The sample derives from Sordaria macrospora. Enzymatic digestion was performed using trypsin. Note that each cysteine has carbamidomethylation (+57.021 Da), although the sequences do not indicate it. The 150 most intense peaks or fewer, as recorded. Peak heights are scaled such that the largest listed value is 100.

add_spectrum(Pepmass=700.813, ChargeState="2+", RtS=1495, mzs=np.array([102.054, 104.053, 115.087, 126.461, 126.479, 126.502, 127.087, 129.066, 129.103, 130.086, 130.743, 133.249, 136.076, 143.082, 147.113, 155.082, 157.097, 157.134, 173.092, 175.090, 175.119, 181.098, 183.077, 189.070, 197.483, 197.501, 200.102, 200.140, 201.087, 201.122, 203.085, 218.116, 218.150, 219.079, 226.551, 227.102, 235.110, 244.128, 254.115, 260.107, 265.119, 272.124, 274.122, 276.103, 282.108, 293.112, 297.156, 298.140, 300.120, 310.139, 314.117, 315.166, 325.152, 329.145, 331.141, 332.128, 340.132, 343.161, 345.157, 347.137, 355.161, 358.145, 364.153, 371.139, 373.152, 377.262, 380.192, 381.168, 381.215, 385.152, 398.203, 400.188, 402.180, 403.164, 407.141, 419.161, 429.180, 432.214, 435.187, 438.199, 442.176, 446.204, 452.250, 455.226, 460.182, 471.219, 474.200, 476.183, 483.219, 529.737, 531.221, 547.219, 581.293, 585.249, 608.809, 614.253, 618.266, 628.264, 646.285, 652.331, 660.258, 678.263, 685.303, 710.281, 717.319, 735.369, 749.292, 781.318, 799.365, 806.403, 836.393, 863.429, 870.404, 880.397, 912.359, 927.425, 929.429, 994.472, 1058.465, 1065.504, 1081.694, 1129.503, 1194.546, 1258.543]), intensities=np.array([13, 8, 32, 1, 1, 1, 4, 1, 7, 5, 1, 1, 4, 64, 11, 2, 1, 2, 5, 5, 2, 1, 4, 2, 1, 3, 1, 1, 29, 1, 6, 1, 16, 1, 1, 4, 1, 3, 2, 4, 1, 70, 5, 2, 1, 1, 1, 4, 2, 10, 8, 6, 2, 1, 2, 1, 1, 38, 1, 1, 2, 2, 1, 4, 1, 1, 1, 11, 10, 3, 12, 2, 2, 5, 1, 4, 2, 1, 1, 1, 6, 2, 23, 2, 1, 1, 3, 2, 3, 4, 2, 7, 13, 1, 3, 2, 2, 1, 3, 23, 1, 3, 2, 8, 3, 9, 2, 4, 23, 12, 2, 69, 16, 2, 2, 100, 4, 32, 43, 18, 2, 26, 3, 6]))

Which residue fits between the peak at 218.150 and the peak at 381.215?
With a residue mass of 163.063, tyrosine (Y) matches the gap of 163.065.

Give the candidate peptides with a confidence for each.
AAEAMGAM[Oxidation]AEAYAK - confident

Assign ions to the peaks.
y(1) +K = 147.113, y(2) +A = 218.150, y(3) +Y = 381.215, y(4) +A = 452.250, y(5) +E = 581.293, y(6) +A = 652.331, y(7) +M[Oxidation] = 799.365, y(7)^2 = 400.188, y(8) +A = 870.404, y(9) +G = 927.425, y(10) +M = 1058.465, y(10)^2 = 529.737, y(11) +A = 1129.503, y(12) +E = 1258.543, b(2) +AA = 143.082, b(3) +E = 272.124, b(4) +A = 343.161, b(5) +M = 474.200, b(6) +G = 531.221, b(8) +AM[Oxidation] = 749.292, y(1)-H2O = 129.103, y(1)-NH3 = 130.086, y(2)-H2O = 200.140, y(2)-NH3 = 201.122, y(7)-CH4SO = 735.369, y(8)-CH4SO = 806.403, y(9)-CH4SO = 863.429, y(10)-CH4SO = 994.472, y(11)-CH4SO = 1065.504, y(12)-CH4SO = 1194.546, b(3)-H2O = 254.115, b(4)-H2O = 325.152, a(2) = 115.087, a(3) = 244.128, a(4) = 315.166, a(5) = 446.204, internal GA = 129.066, internal AE-CO = 173.092, internal AM-CO = 175.090, internal AE-H2O = 183.077, internal MG = 189.070, internal AE = 201.087, internal AM = 203.085, internal AM[Oxidation] = 219.079, internal AY = 235.110, internal AMG = 260.107, internal GAM[Oxidation] = 276.103, internal EAM-H2O = 314.117, internal AMGA = 331.141, internal EAM = 332.128, internal GAM[Oxidation]A = 347.137, internal EAY = 364.153, internal AEAM = 403.164, internal MGAM[Oxidation] = 407.141, internal AM[Oxidation]AE = 419.161, internal AEAY = 435.187, immonium E = 102.054, immonium M = 104.053, immonium Y = 136.076

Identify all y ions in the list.
y1, y2, y3, y4, y5, y6, y7, y8, y9, y10, y11 and y12.

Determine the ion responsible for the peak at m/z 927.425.
Peak at m/z 927.425, assigned y(9): the last 9 residues (GAMAEAYAK), charge 1+.

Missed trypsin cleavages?
There are none.